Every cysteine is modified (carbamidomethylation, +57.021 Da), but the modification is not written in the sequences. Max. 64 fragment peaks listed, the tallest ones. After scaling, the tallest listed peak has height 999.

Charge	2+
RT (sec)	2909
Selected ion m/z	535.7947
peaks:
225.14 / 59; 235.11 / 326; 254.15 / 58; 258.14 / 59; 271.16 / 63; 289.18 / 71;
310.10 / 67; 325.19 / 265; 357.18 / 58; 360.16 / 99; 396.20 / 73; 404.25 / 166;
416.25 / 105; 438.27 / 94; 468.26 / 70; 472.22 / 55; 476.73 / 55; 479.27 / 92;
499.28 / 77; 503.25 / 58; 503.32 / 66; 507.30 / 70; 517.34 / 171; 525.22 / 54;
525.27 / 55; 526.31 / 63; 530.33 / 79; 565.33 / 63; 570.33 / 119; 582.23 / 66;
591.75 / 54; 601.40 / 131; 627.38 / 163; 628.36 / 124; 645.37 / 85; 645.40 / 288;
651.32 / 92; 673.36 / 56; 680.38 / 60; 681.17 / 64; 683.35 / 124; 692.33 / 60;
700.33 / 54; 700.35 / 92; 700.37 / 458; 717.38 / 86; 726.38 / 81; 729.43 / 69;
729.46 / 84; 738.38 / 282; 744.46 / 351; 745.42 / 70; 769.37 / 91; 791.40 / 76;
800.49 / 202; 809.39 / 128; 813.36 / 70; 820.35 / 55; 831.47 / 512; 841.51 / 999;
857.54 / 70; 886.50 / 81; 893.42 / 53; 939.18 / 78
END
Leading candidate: NDPVQISAVK - 0.99
Mods: none | Chemical formula: C46H79N13O16 | Calculated mass: 1069.5768 Da | Precursor mass error: -1.8 ppm | Explained intensity: 33% | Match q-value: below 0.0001 | Protein: Uncharacterized membrane protein C3H7.05c (SPBC3H7.05c, O74380) | Protein positions: 102-111 | Residues whose order the peaks leave open: N1-D2, S7-K10
Matched peaks:
310.10,b3-NH3
325.19,internal PVQ
404.25,y4
438.27,internal PVQI
517.34,y5
627.38,y6-H2O
628.36,y6-NH3
645.40,y6
744.46,y7
841.51,y8

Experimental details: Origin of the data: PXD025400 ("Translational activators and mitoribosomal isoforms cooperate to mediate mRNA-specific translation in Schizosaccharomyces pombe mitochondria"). The sample originates from Schizosaccharomyces pombe 927. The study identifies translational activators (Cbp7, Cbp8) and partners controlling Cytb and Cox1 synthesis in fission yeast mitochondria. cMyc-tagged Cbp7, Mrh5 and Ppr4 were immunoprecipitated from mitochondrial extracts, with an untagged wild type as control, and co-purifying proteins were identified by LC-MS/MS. Digestion enzyme: trypsin. Instrument for these spectra: timsTOF Pro.